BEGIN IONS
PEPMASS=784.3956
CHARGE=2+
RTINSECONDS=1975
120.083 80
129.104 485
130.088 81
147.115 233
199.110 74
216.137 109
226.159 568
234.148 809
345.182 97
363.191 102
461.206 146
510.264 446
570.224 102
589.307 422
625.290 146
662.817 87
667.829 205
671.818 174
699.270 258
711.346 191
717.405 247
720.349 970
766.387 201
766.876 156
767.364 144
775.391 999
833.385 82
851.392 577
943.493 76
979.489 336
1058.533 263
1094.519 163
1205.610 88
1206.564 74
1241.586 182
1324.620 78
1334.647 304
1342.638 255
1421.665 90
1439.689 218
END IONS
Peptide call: KPTFDKPEDFESK, 99%
Theoretical neutral mass: 1566.7566 Da
Precursor error: +12.8 ppm
Bond coverage: 11 of 12
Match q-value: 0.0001
Residues the ladder does not order: P7-E8
Peak labels: [(120.083, "Imm-F"), (129.104, "y1-H2O"), (130.088, "y1-NH3"), (147.115, "y1"), (199.110, "int PT"), (216.137, "y2-H2O"), (226.159, "b2"), (234.148, "y2"), (345.182, "y3-H2O"), (363.191, "y3"), (461.206, "int PTFD"), (510.264, "y4"), (589.307, "b5"), (625.290, "y5"), (662.817, "y11-H2O++"), (667.829, "b11++"), (671.818, "y11++"), (711.346, "b12++"), (717.405, "b6"), (720.349, "y12++"), (775.391, "p-H2O++"), (833.385, "y7-H2O"), (851.392, "y7"), (979.489, "y8"), (1058.533, "b9"), (1094.519, "y9"), (1205.610, "b10"), (1241.586, "y10"), (1324.620, "y11-H2O"), (1334.647, "b11"), (1342.638, "y11"), (1439.689, "y12")]

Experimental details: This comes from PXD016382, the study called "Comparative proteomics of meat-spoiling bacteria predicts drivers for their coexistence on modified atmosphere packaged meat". Recorded for this sample: material: bacterial cells; medium: meat simulation medium; time: exponential growth phase. The proteins were cleaved with trypsin. The instrument was Q Exactive HF-X, and the fragmentation method was HCD.